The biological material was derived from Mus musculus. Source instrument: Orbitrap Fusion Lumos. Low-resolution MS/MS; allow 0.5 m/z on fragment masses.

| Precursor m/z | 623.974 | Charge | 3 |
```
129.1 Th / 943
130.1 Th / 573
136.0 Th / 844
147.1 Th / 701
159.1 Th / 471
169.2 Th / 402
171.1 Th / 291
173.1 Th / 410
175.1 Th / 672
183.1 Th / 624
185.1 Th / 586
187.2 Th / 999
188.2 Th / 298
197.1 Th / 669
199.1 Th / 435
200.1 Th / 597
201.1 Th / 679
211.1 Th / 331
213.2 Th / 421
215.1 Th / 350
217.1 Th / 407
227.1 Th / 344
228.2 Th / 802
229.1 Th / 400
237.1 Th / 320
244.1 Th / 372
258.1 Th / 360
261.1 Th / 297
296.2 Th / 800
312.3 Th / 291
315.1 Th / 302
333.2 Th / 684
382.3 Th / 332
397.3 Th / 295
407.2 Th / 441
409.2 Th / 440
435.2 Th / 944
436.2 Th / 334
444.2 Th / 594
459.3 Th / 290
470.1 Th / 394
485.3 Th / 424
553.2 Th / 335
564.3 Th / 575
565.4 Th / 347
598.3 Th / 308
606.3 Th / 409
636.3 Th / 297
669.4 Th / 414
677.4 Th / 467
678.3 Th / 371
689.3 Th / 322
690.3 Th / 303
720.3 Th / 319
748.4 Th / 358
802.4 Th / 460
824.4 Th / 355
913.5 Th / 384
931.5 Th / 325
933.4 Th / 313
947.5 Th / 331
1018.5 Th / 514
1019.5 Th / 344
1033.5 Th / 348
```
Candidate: KENIIAFDDM[Oxidation]IEPYR [99%]
Mods: oxidation on M10
Molecular formula: C83H128N20O27S
Backbone bonds with an ion: 11 of 14
Source protein: Solute carrier family 12 member 2 (Slc12a2, P55012)
Location: 1091-1105
Taxon: Mus musculus
Fragment ions:
```
129.1 Th / 943 none
130.1 Th / 573 none
136.0 Th / 844 immonium Y
147.1 Th / 701 none
159.1 Th / 471 none
169.2 Th / 402 none
171.1 Th / 291 none
173.1 Th / 410 none
175.1 Th / 672 y1
183.1 Th / 624 none
185.1 Th / 586 none
187.2 Th / 999 none
188.2 Th / 298 none
197.1 Th / 669 none
199.1 Th / 435 none
200.1 Th / 597 none
201.1 Th / 679 none
211.1 Th / 331 none
213.2 Th / 421 none
215.1 Th / 350 none
217.1 Th / 407 none
227.1 Th / 344 none
228.2 Th / 802 none
229.1 Th / 400 none
237.1 Th / 320 none
244.1 Th / 372 none
258.1 Th / 360 b2
261.1 Th / 297 none
296.2 Th / 800 none
312.3 Th / 291 none
315.1 Th / 302 none
333.2 Th / 684 none
382.3 Th / 332 none
397.3 Th / 295 none
407.2 Th / 441 none
409.2 Th / 440 b7(2+)
435.2 Th / 944 y3
436.2 Th / 334 y3 isotope
444.2 Th / 594 none
459.3 Th / 290 none
470.1 Th / 394 y7(2+)
485.3 Th / 424 b4
553.2 Th / 335 none
564.3 Th / 575 y4
565.4 Th / 347 none
598.3 Th / 308 b5
606.3 Th / 409 none
636.3 Th / 297 none
669.4 Th / 414 b6
677.4 Th / 467 y5
678.3 Th / 371 none
689.3 Th / 322 none
690.3 Th / 303 none
720.3 Th / 319 none
748.4 Th / 358 none
802.4 Th / 460 none
824.4 Th / 355 y6
913.5 Th / 384 none
931.5 Th / 325 b8
933.4 Th / 313 none
947.5 Th / 331 none
1018.5 Th / 514 none
1019.5 Th / 344 none
1033.5 Th / 348 none
```